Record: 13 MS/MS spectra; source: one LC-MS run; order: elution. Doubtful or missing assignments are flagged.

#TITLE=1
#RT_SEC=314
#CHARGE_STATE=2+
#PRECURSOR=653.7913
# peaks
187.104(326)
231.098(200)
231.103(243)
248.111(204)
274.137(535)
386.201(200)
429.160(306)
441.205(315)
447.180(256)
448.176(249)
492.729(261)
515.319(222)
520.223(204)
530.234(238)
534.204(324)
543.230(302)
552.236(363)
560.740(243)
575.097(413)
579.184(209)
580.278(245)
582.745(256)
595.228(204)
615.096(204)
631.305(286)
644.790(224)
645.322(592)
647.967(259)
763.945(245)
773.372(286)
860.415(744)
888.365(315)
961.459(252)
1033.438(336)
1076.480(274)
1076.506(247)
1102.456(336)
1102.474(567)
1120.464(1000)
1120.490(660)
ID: ETDTSQKDQSPA
Est. probability: 0.99
Labelled peaks:
187.104  y2
274.137  y3
645.322  y6
773.372  y7
860.415  y8
961.459  y9
1076.480  y10
231.098  b2
447.180  b4
534.204  b5
1033.438  b9
1120.464  b10
560.740  b10²⁺
530.234  y10-NH3²⁺
429.160  b4-H2O
888.365  b8-NH3
1102.456  b10-H2O
552.236  b10-NH3²⁺
644.790  precursor-H2O²⁺

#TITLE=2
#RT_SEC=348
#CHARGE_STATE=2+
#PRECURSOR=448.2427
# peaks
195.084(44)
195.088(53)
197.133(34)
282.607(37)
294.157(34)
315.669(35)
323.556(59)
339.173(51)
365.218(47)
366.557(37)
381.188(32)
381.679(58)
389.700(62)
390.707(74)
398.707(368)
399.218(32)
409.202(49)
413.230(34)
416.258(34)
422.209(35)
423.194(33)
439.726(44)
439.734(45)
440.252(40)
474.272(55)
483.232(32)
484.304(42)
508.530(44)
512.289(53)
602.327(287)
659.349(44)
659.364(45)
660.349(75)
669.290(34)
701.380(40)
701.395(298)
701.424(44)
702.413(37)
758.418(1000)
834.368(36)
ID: HGVQAREV
Est. probability: 0.95
Labelled peaks:
474.272  y4
602.327  y5
701.395  y6
758.418  y7
195.088  b2
294.157  b3
389.700  b7²⁺
381.188  b7-NH3²⁺
439.726  precursor-NH3²⁺

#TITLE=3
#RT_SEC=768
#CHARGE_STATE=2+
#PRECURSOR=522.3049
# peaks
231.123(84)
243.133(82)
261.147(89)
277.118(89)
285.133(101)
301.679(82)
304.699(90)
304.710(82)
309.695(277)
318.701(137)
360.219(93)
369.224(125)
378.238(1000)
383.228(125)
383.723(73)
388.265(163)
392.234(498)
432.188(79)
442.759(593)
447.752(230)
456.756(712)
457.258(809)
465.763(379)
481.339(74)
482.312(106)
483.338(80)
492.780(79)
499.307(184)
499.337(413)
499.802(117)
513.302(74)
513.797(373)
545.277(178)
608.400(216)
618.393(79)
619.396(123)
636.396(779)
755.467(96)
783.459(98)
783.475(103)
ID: RKTLHFEI
Est. probability: 0.40
Other candidates: RITKHFEL (0.20)
The evidence is split between these peptides.
Labelled peaks (best match):
261.147  y2
545.277  y4
499.337  b4
636.396  b5
318.701  b5²⁺
783.459  b6
392.234  b6²⁺
456.756  b7²⁺
243.133  y2-H2O
369.224  b3-NH3
482.312  b4-NH3
618.393  b5-H2O
309.695  b5-H2O²⁺
383.228  b6-H2O²⁺
383.723  b6-NH3²⁺
447.752  b7-H2O²⁺
608.400  a5
755.467  a6
513.302  precursor-H2O²⁺
513.797  precursor-NH3²⁺
277.118  internal FE
285.133  internal HF
457.258  b7²⁺ isotope

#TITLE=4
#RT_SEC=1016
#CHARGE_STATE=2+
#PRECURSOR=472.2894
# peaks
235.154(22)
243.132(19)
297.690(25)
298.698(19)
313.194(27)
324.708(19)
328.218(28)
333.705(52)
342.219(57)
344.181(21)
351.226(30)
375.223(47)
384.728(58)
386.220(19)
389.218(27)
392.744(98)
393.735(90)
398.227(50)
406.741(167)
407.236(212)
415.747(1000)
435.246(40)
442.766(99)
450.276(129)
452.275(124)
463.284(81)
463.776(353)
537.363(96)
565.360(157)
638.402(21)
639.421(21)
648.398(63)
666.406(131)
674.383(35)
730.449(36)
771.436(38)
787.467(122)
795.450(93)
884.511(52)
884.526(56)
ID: RGVRLTEL
Est. probability: 0.98
Labelled peaks:
730.449  y6
787.467  y7
313.194  b3
235.154  b4²⁺
342.219  b6²⁺
406.741  b7²⁺
243.132  y2-H2O
344.181  y3-H2O
452.275  b4-NH3
565.360  b5-NH3
666.406  b6-NH3
333.705  b6-NH3²⁺
795.450  b7-NH3
398.227  b7-NH3²⁺
463.284  precursor-H2O²⁺
463.776  precursor-NH3²⁺

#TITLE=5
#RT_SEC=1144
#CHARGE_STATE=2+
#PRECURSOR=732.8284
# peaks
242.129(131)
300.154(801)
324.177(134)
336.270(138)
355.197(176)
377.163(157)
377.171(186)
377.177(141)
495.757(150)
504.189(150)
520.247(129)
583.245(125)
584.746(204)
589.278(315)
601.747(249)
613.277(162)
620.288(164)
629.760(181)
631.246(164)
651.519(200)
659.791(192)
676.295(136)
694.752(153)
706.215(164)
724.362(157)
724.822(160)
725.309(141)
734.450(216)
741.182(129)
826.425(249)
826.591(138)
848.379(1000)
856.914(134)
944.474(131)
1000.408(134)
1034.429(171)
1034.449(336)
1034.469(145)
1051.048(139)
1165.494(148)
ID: LGEMWNNTAADDK
Est. probability: 0.95
Labelled peaks:
377.163  y3
620.288  y6
848.379  y8
1034.449  y9
1165.494  y10
583.245  y10²⁺
676.295  y12²⁺
300.154  b3
1000.408  b9-NH3
504.189  internal GEMW

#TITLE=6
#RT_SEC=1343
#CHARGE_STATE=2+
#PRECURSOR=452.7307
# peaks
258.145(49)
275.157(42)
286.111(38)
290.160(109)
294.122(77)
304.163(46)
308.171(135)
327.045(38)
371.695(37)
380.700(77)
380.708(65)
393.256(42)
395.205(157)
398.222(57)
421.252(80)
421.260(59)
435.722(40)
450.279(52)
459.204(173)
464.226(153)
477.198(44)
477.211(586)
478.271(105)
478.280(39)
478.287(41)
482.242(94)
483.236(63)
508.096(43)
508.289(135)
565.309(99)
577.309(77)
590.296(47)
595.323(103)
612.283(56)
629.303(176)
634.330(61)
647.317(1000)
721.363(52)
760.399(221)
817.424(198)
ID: none found

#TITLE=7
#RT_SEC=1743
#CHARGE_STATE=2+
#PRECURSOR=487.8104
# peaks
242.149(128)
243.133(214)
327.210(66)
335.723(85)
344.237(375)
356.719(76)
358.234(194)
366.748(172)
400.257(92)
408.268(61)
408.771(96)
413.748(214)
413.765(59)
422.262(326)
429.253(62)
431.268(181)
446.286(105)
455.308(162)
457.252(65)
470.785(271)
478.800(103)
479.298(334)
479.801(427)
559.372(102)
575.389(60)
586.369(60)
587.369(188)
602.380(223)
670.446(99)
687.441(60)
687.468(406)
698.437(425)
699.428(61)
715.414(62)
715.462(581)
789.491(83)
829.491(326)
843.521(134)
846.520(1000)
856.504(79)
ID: KGLRFIQL
Est. probability: 0.95
Labelled peaks:
789.491  y6
846.520  y7
455.308  b4
602.380  b5
715.462  b6
358.234  b6²⁺
843.521  b7
422.262  b7²⁺
242.149  y2-H2O
243.133  y2-NH3
829.491  y7-NH3
698.437  b6-NH3
413.748  b7-NH3²⁺
687.468  a6
478.800  precursor-H2O²⁺
479.298  precursor-NH3²⁺

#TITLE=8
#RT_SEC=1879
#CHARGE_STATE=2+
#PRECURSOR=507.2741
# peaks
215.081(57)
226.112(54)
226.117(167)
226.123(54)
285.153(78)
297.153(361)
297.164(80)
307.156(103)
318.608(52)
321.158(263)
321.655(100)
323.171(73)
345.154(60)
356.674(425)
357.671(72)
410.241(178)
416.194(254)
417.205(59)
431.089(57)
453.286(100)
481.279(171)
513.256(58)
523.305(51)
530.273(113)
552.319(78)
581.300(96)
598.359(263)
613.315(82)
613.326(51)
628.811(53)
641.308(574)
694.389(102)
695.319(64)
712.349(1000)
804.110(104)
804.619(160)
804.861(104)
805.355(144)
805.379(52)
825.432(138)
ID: MGGVAPQALAV
Est. probability: 0.95
Labelled peaks:
598.359  y6
345.154  b4
416.194  b5
513.256  b6
641.308  b7
712.349  b8
825.432  b9
695.319  b8-NH3
613.315  a7
410.241  internal PQAL
481.279  internal PQALA

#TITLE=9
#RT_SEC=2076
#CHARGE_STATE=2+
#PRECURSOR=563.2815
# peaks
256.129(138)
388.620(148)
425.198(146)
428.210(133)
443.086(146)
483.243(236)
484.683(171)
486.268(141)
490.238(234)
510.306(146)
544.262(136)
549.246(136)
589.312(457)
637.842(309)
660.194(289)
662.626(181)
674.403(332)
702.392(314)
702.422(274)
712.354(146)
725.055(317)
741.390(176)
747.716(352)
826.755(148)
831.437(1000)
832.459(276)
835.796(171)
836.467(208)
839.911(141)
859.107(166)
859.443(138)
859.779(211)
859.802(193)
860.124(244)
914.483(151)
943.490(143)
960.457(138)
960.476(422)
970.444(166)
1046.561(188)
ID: RGFEVIEEF
Est. probability: 0.90
Labelled peaks:
490.238  b4
589.312  b5
702.392  b6
831.437  b7
960.476  b8

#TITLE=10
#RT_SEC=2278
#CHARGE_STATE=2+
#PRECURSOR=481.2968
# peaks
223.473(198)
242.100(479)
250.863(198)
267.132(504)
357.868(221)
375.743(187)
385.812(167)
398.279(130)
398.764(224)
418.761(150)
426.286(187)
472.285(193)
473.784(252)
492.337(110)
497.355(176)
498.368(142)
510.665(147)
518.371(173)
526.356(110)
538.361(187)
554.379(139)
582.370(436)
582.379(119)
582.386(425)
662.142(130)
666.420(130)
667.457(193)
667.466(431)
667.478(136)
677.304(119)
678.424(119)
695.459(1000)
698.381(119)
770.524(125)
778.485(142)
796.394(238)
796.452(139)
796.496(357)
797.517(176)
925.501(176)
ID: RGLVVGITF
Est. probability: 0.85
Labelled peaks:
267.132  y2
426.286  b4
582.370  b6
695.459  b7
796.496  b8
678.424  b7-NH3
778.485  b8-H2O
554.379  a6
667.457  a7
472.285  precursor-H2O²⁺

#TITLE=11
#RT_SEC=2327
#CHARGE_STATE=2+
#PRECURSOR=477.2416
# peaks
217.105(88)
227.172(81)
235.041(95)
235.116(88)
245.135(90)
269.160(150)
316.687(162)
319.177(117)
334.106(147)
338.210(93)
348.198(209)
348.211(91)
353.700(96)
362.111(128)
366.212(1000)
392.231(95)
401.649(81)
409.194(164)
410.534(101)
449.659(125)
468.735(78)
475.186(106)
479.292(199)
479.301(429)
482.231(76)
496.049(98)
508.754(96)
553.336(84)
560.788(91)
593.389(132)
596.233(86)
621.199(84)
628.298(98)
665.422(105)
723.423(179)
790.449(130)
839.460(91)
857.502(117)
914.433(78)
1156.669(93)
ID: DDMLLPHL
Est. probability: 0.90
Labelled peaks:
269.160  y2
366.212  y3
479.301  y4
723.423  y6
475.186  b4
334.106  a3
468.735  precursor-NH3²⁺

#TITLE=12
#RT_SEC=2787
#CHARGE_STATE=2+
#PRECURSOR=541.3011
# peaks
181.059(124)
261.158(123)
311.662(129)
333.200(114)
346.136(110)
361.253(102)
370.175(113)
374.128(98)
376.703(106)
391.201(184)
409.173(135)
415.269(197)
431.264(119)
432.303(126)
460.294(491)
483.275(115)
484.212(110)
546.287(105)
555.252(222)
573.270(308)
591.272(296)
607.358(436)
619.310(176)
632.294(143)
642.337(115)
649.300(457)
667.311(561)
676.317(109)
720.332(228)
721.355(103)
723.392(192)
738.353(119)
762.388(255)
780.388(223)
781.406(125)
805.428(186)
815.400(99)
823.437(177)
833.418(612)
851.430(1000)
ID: EDFKFLAVL
Est. probability: 0.75
Labelled peaks:
667.311  b5
780.388  b6
851.430  b7
374.128  b3-H2O
649.300  b5-H2O
762.388  b6-H2O
833.418  b7-H2O
823.437  a7
391.201  internal DFK
431.264  internal FLAV
460.294  internal KFLA

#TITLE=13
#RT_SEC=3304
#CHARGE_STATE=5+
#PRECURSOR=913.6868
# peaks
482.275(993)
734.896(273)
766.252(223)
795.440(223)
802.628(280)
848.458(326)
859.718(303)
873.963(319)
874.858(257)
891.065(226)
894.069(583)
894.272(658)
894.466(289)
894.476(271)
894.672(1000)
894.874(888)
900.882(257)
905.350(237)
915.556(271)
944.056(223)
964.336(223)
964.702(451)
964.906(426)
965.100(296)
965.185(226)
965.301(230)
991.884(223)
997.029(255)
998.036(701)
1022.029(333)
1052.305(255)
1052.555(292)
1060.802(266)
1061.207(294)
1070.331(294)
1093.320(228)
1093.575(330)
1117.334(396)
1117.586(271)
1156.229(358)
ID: none found

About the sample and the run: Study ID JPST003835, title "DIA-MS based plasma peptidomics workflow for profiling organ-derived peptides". Organism of origin: Mus musculus. The study builds a DIA-MS peptidomics workflow for mouse plasma, using organ-derived peptides to make empirical spectral libraries. Peptide extracts from plasma and eleven organs were acquired by DDA and DIA, used to build libraries, and then applied to plasma DIA data. Conditions of this sample: material: plasma; extract: endogenous peptide extract. Proteolytic digestion was not part of the sample preparation. Measurements were performed with timsTOF HT as the instrument.